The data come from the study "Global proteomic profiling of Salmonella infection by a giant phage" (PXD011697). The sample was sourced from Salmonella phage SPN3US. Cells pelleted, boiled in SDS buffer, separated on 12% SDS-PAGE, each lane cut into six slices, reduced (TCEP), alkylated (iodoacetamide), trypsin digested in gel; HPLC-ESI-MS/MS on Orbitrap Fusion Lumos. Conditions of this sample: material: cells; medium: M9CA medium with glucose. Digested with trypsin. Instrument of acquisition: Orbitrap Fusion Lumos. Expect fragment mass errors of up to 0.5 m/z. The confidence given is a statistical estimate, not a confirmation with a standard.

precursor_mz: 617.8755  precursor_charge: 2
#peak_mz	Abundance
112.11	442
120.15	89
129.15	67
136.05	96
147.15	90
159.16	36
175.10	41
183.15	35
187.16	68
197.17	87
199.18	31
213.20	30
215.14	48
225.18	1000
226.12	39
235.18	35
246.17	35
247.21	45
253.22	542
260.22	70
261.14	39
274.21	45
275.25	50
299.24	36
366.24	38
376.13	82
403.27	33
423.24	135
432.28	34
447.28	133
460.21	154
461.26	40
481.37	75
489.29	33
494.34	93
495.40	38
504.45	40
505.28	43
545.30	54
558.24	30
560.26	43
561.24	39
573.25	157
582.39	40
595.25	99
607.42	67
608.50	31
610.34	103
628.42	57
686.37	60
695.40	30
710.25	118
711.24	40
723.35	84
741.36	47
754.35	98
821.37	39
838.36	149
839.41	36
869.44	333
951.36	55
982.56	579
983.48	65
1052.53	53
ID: [+26.0157]-ILIDFIAYLK, possible
Assignments:
ion	m/z
a1	112.11
immonium F	120.15
y1-18	129.15
immonium Y	136.05
y1	147.15
a2	225.18
b2-18	235.18
b2	253.22
y2	260.22
b3	366.24
y3	423.24
b4	481.37
y4	494.34
y4+i	495.40
y5	607.42
y5+i	608.50
b5-18	610.34
b5	628.42
b6-18	723.35
b6	741.36
y6	754.35
y7	869.44
y8	982.56
y8+i	983.48